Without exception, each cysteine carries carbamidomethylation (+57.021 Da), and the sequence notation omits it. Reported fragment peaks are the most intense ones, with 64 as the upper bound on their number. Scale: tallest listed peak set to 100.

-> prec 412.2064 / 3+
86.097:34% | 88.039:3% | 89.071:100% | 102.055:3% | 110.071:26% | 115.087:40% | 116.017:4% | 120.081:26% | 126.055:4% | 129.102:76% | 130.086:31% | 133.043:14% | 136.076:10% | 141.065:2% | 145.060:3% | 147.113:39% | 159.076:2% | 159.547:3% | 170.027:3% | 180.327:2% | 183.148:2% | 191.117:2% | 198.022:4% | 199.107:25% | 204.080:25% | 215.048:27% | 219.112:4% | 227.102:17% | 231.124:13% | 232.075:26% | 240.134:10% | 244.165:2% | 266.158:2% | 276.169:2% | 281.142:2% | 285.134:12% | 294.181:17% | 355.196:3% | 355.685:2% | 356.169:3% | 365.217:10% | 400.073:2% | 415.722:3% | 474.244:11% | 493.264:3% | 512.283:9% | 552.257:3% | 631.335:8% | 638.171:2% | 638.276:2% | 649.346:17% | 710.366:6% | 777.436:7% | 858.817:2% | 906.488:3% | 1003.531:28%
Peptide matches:
* ACPEKHFAFK: 99%
Modified residues: only the fixed ones
Chemical formula: C57H83N15O14S
Error: +0.7 ppm
Bond coverage: 8 of 9
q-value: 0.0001
Protein match: Protein FAM3C (FAM3C, Q92520)
Residues: 63-72
Organism: Homo sapiens
Precursor neutral mass: 1233.597 Da
Residues the ladder does not order: A1-C2
Identified fragments: y1 (147.113) | y2 (294.181) | y3 (365.217) | y4 (512.283) | y5 (649.346) | y6 (777.436) | y7 (906.488) | y8 (1003.531) | b2 (232.075) | y1-18 (129.102) | y1-17 (130.086) | y2-18 (276.169) | y8-18^2 (493.264) | a2 (204.080) | internal PEK (355.196) | internal HFA (356.169) | imm(E) (102.055) | imm(H) (110.071) | imm(F) (120.081) | imm(C(cam)) (133.043)

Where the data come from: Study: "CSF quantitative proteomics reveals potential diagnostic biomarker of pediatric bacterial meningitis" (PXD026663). The analysed material came from Homo sapiens. Label-free proteomics of cerebrospinal fluid from children with bacterial meningitis, viral meningitis and non-infected hospital controls. The aim is to find proteins that distinguish bacterial meningitis from the other groups as diagnostic biomarkers. Sample details: material: cerebrospinal fluid. The proteins had been digested by trypsin. Analysis was carried out on Q Exactive. Multiply charged fragments may be listed at their singly charged m/z, since the data were charge-deconvoluted.